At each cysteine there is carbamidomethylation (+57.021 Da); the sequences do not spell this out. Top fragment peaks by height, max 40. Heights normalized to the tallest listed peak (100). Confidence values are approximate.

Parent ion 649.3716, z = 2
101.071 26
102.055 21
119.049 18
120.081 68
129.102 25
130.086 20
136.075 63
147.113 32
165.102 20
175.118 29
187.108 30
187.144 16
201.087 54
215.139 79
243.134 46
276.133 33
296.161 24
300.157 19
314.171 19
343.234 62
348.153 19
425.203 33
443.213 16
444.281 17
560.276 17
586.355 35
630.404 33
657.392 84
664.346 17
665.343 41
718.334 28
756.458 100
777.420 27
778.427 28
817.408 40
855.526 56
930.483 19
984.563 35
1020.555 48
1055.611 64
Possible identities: {"ELAEVVAAATPVK": 0.99}
Theoretical neutral mass: 1296.7289 Da | Bonds covered: 9 of 12 | Precursor neutral mass: 1296.729 Da
Assigned peaks: 102.055 is a1, 129.102 is y1-H2O, 130.086 is y1-NH3, 147.113 is y1, 201.087 is int(AE), 215.139 is a2, 243.134 is b2, 296.161 is b3-H2O, 300.157 is int(AEV), 314.171 is b3, 343.234 is y3, 425.203 is b4-H2O, 443.213 is b4, 444.281 is y4, 586.355 is y6, 657.392 is y7, 756.458 is y8, 855.526 is y9, 984.563 is y10, 1055.611 is y11

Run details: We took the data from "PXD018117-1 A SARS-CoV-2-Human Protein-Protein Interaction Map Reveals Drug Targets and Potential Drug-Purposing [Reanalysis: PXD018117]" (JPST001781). Protein digestion was performed with trypsin. The spectra were recorded on Q Exactive Plus.